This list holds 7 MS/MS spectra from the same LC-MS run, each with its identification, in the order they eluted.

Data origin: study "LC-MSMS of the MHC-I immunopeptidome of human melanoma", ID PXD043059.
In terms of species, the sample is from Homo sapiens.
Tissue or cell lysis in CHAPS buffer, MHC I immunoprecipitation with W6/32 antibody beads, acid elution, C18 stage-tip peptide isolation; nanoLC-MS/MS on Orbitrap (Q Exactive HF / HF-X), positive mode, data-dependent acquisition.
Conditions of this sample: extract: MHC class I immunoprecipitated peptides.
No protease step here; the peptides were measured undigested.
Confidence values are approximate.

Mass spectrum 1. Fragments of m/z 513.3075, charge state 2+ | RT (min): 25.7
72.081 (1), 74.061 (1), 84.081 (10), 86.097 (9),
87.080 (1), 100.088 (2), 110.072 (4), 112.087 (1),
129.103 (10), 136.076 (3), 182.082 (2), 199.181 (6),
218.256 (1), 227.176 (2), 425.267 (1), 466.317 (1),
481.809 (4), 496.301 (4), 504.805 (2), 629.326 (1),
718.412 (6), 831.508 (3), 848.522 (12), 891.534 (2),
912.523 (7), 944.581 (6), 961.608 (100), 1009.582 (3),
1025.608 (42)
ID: LLM(+15.99)RHRAL (prob. 90%)
Calculated monoisotopic mass: 1024.5964 Da | Bond coverage: 3 of 7 | Neutral mass: 1024.600 Da
Peak labels:
m/z 496.301: y4
m/z 912.523: y7
m/z 227.176: b2
m/z 848.522: y7-CH4SO
m/z 466.317: b4-CH4SO
m/z 199.181: a2
m/z 1025.608: precursor
m/z 86.097: Imm-L/I
m/z 110.072: Imm-H
m/z 112.087: Imm-R-NH3

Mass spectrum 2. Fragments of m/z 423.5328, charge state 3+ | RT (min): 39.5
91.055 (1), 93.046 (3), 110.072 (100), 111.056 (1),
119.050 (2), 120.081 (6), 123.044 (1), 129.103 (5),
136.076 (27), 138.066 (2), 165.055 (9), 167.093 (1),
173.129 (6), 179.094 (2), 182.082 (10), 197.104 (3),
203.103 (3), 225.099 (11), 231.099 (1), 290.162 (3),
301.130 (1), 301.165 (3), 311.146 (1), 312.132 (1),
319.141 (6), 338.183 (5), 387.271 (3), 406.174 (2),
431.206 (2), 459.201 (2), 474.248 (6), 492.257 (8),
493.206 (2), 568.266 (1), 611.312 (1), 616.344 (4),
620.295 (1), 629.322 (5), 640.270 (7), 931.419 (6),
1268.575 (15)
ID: HSLPGHFSSHY (prob. 99%)
Calculated monoisotopic mass: 1267.5734 Da | Bond coverage: 8 of 10 | Neutral mass: 1267.577 Da
Peak labels:
m/z 182.082: y1
m/z 319.141: y2
m/z 406.174: y3
m/z 493.206: y4
m/z 640.270: y5
m/z 931.419: y8
m/z 225.099: b2
m/z 338.183: b3
m/z 492.257: b5
m/z 629.322: b6
m/z 301.130: y2-H2O
m/z 474.248: b5-H2O
m/z 611.312: b6-H2O
m/z 197.104: a2
m/z 312.132: int. SSH
m/z 459.201: int. HFSS
m/z 110.072: Imm-H
m/z 120.081: Imm-F
m/z 136.076: Imm-Y

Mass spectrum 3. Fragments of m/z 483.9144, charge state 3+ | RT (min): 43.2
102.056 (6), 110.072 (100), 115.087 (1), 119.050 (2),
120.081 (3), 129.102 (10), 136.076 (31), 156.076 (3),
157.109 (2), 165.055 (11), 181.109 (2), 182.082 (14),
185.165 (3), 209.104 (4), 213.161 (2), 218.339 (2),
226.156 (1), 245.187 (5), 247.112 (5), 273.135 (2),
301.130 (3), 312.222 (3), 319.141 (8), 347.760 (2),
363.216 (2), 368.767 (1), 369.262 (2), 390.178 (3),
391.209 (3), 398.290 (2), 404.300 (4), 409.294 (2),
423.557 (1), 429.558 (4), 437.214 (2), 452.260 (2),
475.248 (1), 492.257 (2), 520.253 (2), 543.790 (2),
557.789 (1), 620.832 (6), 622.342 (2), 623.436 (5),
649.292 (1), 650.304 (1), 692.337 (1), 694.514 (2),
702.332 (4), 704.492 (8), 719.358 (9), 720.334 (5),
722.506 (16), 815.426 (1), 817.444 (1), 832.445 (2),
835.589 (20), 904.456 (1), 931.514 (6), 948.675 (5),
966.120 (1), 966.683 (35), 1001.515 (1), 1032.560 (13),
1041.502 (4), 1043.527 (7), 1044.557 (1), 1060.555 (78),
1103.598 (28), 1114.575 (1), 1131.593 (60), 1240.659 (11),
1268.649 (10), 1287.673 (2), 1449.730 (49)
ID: RAYGRDIVEAHY (prob. 99%)
Calculated monoisotopic mass: 1448.7161 Da | Bond coverage: 7 of 11 | Neutral mass: 1448.721 Da
Peak labels:
m/z 182.082: y1
m/z 319.141: y2
m/z 390.178: y3
m/z 391.209: b3
m/z 719.358: b6
m/z 832.445: b7
m/z 931.514: b8
m/z 1060.555: b9
m/z 1131.593: b10
m/z 1268.649: b11
m/z 301.130: y2-H2O
m/z 702.332: b6-NH3
m/z 1043.527: b9-NH3
m/z 1114.575: b10-NH3
m/z 557.789: b10-NH3(2+)
m/z 363.216: a3
m/z 1032.560: a9
m/z 1103.598: a10
m/z 1240.659: a11
m/z 1449.730: precursor
m/z 181.109: int. AH-CO
m/z 185.165: int. IV-CO
m/z 209.104: int. AH
m/z 213.161: int. IV
m/z 437.214: int. VEAH
m/z 102.056: Imm-E
m/z 110.072: Imm-H
m/z 136.076: Imm-Y

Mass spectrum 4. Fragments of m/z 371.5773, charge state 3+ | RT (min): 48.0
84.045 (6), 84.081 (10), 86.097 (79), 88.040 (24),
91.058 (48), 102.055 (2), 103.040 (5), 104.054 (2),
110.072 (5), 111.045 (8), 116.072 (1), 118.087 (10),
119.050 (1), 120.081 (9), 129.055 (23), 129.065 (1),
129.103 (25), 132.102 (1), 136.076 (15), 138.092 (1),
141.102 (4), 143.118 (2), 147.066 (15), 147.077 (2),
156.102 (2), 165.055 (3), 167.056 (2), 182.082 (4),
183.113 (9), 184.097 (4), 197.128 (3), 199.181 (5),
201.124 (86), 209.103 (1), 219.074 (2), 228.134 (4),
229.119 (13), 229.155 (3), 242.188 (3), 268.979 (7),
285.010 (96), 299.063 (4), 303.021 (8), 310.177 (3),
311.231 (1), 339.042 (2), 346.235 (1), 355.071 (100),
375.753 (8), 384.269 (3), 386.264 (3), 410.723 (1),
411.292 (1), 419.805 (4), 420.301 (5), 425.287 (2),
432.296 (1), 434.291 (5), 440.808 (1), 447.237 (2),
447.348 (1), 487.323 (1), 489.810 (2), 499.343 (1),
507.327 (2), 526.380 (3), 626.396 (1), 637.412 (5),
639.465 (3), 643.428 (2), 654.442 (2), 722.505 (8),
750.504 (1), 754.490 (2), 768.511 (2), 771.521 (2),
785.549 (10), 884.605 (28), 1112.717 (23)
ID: DLIKRKIQV (prob. 99%)
Calculated monoisotopic mass: 1111.7077 Da | Bond coverage: 8 of 8 | Neutral mass: 1111.710 Da
Peak labels:
m/z 118.087: y1
m/z 487.323: y4
m/z 643.428: y5
m/z 771.521: y6
m/z 386.264: y6(2+)
m/z 884.605: y7
m/z 499.343: y8(2+)
m/z 229.119: b2
m/z 626.396: b5
m/z 754.490: b6
m/z 434.291: b7(2+)
m/z 228.134: y2-H2O
m/z 425.287: b7-H2O(2+)
m/z 489.810: b8-NH3(2+)
m/z 88.040: a1
m/z 201.124: a2
m/z 1112.717: precursor
m/z 526.380: int. IKRK
m/z 84.045: Imm-Q-NH3
m/z 84.081: Imm-K-NH3
m/z 86.097: Imm-L/I

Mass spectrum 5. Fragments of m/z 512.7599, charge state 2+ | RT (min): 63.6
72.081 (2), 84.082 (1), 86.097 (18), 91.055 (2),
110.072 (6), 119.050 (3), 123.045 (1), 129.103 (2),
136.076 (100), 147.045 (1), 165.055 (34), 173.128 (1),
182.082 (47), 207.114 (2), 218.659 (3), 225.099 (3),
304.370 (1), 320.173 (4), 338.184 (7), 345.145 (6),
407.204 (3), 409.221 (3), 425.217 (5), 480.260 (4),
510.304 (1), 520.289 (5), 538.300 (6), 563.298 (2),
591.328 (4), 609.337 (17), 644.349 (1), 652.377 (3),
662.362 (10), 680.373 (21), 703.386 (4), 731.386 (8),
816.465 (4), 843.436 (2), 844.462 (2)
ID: SIHSLAAYY (prob. 99%)
Calculated monoisotopic mass: 1023.5025 Da | Bond coverage: 6 of 8 | Neutral mass: 1023.505 Da
Peak labels:
m/z 182.082: y1
m/z 345.145: y2
m/z 338.184: b3
m/z 425.217: b4
m/z 538.300: b5
m/z 609.337: b6
m/z 680.373: b7
m/z 843.436: b8
m/z 320.173: b3-H2O
m/z 407.204: b4-H2O
m/z 520.289: b5-H2O
m/z 591.328: b6-H2O
m/z 662.362: b7-H2O
m/z 173.128: a2
m/z 510.304: a5
m/z 652.377: a7
m/z 225.099: int. HS
m/z 409.221: int. HSLA
m/z 86.097: Imm-L/I
m/z 110.072: Imm-H
m/z 136.076: Imm-Y

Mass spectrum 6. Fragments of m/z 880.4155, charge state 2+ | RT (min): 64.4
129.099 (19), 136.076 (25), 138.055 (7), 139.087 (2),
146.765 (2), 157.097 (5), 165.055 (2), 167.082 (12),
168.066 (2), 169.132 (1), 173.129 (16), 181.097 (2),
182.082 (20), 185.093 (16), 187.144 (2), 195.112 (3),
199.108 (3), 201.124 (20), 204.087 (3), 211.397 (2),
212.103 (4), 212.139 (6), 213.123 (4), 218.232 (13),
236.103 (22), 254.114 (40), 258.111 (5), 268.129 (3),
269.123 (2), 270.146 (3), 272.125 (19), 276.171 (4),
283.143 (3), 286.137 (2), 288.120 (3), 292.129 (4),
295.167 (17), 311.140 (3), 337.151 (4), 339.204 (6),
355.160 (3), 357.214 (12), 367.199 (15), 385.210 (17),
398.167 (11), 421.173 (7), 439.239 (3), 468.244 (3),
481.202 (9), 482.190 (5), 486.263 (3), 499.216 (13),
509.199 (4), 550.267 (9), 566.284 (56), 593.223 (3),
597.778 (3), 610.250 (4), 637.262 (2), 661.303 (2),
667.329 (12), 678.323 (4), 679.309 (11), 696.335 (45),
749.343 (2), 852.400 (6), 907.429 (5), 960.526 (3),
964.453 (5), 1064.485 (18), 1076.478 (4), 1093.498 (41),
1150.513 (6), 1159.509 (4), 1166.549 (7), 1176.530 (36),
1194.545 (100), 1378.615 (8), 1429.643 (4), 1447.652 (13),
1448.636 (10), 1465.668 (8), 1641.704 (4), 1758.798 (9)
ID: KFYQEPNGETPSSLY (prob. 99%)
Calculated monoisotopic mass: 1758.8101 Da | Bond coverage: 10 of 14 | Neutral mass: 1758.816 Da
Peak labels:
m/z 182.082: y1
m/z 295.167: y2
m/z 566.284: y5
m/z 667.329: y6
m/z 1064.485: y10
m/z 276.171: b2
m/z 439.239: b3
m/z 696.335: b5
m/z 907.429: b7
m/z 964.453: b8
m/z 1093.498: b9
m/z 1194.545: b10
m/z 597.778: b10(2+)
m/z 1378.615: b12
m/z 1465.668: b13
m/z 550.267: b4-NH3
m/z 678.323: b5-H2O
m/z 679.309: b5-NH3
m/z 1076.478: b9-NH3
m/z 1176.530: b10-H2O
m/z 1447.652: b13-H2O
m/z 1448.636: b13-NH3
m/z 1166.549: a10
m/z 157.097: int. PS-CO
m/z 167.082: int. PS-H2O
m/z 173.129: int. SL-CO
m/z 181.097: int. TP-H2O
m/z 185.093: int. PS
m/z 199.108: int. TP
m/z 201.124: int. SL
m/z 212.103: int. PN
m/z 254.114: int. PSS-H2O
m/z 258.111: int. QE
m/z 269.123: int. PNG
m/z 272.125: int. PSS
m/z 283.143: int. FY-CO
m/z 288.120: int. GET
m/z 292.129: int. YQ
m/z 311.140: int. FY
m/z 337.151: int. QEP-H2O
m/z 355.160: int. QEP
m/z 385.210: int. PSSL
m/z 398.167: int. EPNG
m/z 421.173: int. YQE
m/z 499.216: int. PNGET
m/z 136.076: Imm-Y

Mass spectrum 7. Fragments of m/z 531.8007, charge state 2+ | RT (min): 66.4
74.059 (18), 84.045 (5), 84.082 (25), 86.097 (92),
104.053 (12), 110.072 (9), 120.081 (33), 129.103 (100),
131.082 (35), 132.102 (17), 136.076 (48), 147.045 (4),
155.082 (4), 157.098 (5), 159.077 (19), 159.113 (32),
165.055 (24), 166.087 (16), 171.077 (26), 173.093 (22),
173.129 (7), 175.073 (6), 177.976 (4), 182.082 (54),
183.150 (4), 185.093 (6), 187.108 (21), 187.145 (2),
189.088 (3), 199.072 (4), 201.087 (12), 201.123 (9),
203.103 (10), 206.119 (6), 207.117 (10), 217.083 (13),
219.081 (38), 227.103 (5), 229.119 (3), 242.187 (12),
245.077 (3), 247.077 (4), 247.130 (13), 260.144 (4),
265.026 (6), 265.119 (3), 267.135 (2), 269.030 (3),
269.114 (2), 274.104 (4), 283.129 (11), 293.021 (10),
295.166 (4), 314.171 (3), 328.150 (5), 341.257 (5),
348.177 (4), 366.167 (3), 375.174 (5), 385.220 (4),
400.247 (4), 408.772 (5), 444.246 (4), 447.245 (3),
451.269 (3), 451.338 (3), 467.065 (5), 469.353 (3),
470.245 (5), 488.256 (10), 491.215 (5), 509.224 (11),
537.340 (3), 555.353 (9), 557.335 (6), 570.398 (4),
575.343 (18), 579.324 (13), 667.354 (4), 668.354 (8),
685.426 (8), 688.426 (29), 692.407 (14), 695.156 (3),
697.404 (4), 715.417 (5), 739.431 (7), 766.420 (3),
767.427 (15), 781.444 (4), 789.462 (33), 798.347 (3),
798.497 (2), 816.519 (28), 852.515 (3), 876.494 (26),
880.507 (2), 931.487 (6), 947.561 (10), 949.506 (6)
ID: DMKIKVTDL (prob. 99%)
Calculated monoisotopic mass: 1061.5791 Da | Bond coverage: 8 of 8 | Neutral mass: 1061.587 Da
Peak labels:
m/z 132.102: y1
m/z 247.130: y2
m/z 348.177: y3
m/z 447.245: y4
m/z 575.343: y5
m/z 688.426: y6
m/z 816.519: y7
m/z 947.561: y8
m/z 247.077: b2
m/z 375.174: b3
m/z 488.256: b4
m/z 715.417: b6
m/z 931.487: b8
m/z 229.119: y2-H2O
m/z 557.335: y5-H2O
m/z 400.247: y7-NH3(2+)
m/z 470.245: b4-H2O
m/z 697.404: b6-H2O
m/z 219.081: a2
m/z 341.257: int. IKV
m/z 444.246: int. KVTD
m/z 469.353: int. KIKV
m/z 74.059: Imm-T
m/z 84.082: Imm-K-NH3
m/z 86.097: Imm-L/I
m/z 104.053: Imm-M